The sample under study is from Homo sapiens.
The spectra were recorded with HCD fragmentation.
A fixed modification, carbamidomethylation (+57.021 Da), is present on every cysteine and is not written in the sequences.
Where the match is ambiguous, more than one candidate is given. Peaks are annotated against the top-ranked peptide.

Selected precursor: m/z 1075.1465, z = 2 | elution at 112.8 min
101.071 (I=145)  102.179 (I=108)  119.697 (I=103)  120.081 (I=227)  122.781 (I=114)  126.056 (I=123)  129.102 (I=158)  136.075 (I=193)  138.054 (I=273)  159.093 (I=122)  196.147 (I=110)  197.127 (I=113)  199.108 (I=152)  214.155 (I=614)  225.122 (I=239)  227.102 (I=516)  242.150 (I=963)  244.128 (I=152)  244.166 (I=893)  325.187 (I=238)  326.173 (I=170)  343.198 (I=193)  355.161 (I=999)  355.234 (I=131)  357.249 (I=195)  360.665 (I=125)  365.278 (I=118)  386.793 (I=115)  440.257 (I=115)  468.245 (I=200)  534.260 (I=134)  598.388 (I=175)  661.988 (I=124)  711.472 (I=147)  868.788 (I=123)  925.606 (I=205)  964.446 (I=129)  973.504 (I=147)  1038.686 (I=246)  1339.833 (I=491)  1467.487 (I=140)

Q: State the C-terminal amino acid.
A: K, that is, lysine.

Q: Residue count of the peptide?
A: 19 amino acid residues.

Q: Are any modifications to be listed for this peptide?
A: None to report.

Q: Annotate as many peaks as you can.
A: a1 at 101.071 | y1-H2O at 129.102 | internal TP at 199.108 | a2 at 214.155 | b2-NH3 at 225.122 | internal PE at 227.102 | b2 at 242.150 | y2 at 244.166 | b3-H2O at 325.187 | b3-NH3 at 326.173 | b3 at 343.198 | internal PEQ at 355.161 | internal LLQ at 355.234 | y3 at 357.249 | b4 at 440.257 | internal PEQL at 468.245 | y5 at 598.388 | y6 at 711.472 | y8 at 925.606 | y9 at 1038.686 | y12 at 1339.833

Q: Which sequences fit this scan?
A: QLTPEQLSTLLTLLQLLPK, near certain

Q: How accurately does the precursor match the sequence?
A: The error is +0.7 ppm, given a calculated m/z of 1075.1458.